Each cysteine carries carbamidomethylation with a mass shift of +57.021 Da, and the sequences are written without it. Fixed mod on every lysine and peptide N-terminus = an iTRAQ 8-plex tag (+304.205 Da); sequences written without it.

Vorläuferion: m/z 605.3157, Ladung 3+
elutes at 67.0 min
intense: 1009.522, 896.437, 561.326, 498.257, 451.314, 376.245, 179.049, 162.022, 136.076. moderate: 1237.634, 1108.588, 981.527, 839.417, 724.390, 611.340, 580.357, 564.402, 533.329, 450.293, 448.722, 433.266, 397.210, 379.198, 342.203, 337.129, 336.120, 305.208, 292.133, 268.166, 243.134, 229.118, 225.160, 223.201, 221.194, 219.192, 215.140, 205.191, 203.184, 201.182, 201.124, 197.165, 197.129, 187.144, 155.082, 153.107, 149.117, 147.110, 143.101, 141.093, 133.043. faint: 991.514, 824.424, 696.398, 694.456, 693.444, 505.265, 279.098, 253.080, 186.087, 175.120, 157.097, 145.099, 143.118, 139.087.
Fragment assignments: 133.043 [C(cam) immonium]; 136.076 [Y immonium]; 179.049 [y1]; 186.087 [GQ internal]; 187.144 [TI-CO internal]; 197.129 [TI-H2O internal]; 201.124 [VE-CO internal]; 215.140 [TI internal]; 229.118 [VE internal]; 243.134 [EL internal]; 279.098 [YD internal]; 292.133 [y2]; 336.120 [YDG internal]; 342.203 [LVE internal]; 376.245 [b1]; 433.266 [b2]; 533.329 [a3]; 561.326 [b3]; 696.398 [a4]; 724.390 [b4]; 839.417 [b5]; 896.437 [b6]; 981.527 [a7]; 991.514 [b7-H2O]; 1009.522 [b7]; 1108.588 [b8]; 1237.634 [b9]
Best match: AGQYDGLVELATIC
Assignment confidence: 99%
Modified residues: only the fixed ones
Elemental formula: C72[13C]7H128N19[15N]O26S
Monoisotopic mass: 1812.9235 Da
Precursor error: +1.0 ppm
Intensity explained: 63%
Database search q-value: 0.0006
Observed mass: 1812.925 Da
Cleavage: one end was not made by the enzyme
Order not shown by the fragments: L10-T12

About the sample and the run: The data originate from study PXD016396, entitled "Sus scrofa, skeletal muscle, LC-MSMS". The sample analysed here came from Sus scrofa domesticus. Muscle lysed in SDS/urea buffer with PMSF, reduced with TCEP, alkylated with iodoacetamide, trypsin digested, iTRAQ 8-plex labelled, pooled and fractionated; nano-LC-MS/MS on an Orbitrap instrument. Recorded for this sample: run type: fraction series; strain: Duroc x Landrace x Large White crossbred; material: longissimus dorsi skeletal muscle; multiplexed diets: control (1.31% lysine), lysine deficiency (0.83% lysine), lysine rescue, pooled reference; fraction: 14. Digestion of the proteins employed trypsin. Spectra were recorded on Orbitrap Fusion using HCD fragmentation.